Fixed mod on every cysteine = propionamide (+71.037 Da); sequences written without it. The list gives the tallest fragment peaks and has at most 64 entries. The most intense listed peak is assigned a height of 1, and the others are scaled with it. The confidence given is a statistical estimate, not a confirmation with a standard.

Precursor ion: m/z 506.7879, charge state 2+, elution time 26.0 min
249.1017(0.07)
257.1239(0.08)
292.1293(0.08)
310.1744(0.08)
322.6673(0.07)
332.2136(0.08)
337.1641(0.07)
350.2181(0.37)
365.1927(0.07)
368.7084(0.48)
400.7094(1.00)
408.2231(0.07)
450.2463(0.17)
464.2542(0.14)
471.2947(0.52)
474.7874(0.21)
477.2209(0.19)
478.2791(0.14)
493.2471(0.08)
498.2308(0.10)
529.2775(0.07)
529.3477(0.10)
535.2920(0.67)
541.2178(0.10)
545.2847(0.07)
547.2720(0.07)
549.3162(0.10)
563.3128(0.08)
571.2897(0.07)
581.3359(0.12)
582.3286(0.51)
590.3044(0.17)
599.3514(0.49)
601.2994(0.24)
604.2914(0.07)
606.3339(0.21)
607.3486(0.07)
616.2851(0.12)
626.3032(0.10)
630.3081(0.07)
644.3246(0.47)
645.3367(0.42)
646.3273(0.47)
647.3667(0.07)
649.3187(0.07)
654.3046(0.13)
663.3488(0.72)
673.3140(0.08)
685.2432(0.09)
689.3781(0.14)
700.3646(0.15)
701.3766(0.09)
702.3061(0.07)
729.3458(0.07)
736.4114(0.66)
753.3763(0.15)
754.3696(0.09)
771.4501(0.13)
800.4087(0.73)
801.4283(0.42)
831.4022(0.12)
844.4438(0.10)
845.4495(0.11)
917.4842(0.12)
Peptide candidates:
#1 IVHQAGM[Oxidation]LK | almost certain, 99%
Modifications: oxidation on M7; Calculated mass: 1011.5535 Da; Mass error: +7.6 ppm; Explained intensity: 58%; Bonds covered: 7 of 8; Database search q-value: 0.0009; From protein: Actin-related protein 2/3 complex subunit 2 (ARPC2, O15144); Precursor neutral mass: 1011.561 Da; Cleavage: one end was not made by the enzyme; Order taken from the database: L8-K9
Peaks accounted for: 400.7094 -> y7^2; 800.4087 -> y7; 663.3488 -> y6; 535.2920 -> y5; 736.4114 -> y7-CH4SO; 471.2947 -> y5-CH4SO; 599.3514 -> y6-CH4SO; 368.7084 -> y7-CH4SO^2; 646.3273 -> y6-NH3; 350.2181 -> b3; 606.3339 -> b6; 474.7874 -> precursor-CH4SO^2; 450.2463 -> y8^2; 753.3763 -> b7; 689.3781 -> b7-CH4SO; 478.2791 -> b4; 464.2542 -> y4; 549.3162 -> b5; 257.1239 -> internal QAG; 332.2136 -> b3-H2O; 365.1927 -> internal VHQ; 337.1641 -> internal HQA

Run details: The sample material stems from Homo sapiens. Conditions of this sample: material: cerebral cortex; clinical group: chronic traumatic encephalopathy; extract: sarkosyl-insoluble fraction. Digested with trypsin. MS/MS acquired on timsTOF Pro.